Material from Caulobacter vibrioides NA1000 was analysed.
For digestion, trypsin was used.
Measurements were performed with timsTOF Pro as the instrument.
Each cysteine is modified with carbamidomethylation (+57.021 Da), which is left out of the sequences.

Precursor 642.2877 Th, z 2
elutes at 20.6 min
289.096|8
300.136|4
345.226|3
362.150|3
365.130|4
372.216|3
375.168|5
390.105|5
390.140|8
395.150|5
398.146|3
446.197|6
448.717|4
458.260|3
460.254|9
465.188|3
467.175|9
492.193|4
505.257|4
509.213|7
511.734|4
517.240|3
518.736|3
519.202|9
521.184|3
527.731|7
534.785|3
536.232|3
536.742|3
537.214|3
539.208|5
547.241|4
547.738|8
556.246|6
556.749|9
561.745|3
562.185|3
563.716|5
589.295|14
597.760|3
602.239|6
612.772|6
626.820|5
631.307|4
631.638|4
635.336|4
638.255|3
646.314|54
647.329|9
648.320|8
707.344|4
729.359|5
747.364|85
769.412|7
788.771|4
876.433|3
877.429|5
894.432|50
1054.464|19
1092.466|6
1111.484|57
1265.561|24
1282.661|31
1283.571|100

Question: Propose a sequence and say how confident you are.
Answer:
#1 TAGCFTGEDAVR (0.99)

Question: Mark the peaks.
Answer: 345.23 (y3+ +AVR), 460.25 (y4+ +D), 589.30 (y5+ +E), 646.31 (y6+ +G), 747.36 (y7+ +T), 894.43 (y8+ +F), 1054.46 (y9+ +C), 527.73 (y9++), 1111.48 (y10+ +G), 556.25 (y10++), 390.14 (b4+), 537.21 (b5+ +F), 638.26 (b6+ +T), 729.36 (y7-H2O+), 518.74 (y9-H2O++), 547.24 (y10-H2O++), 547.74 (y10-NH3++), 519.20 (b5-H2O+), 362.15 (a4+), 1283.57 (prec+), 289.10 (internal-AGC), 365.13 (internal-GCF)

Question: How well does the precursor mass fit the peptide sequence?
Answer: Calculated m/z: 642.2879; error: -0.3 ppm.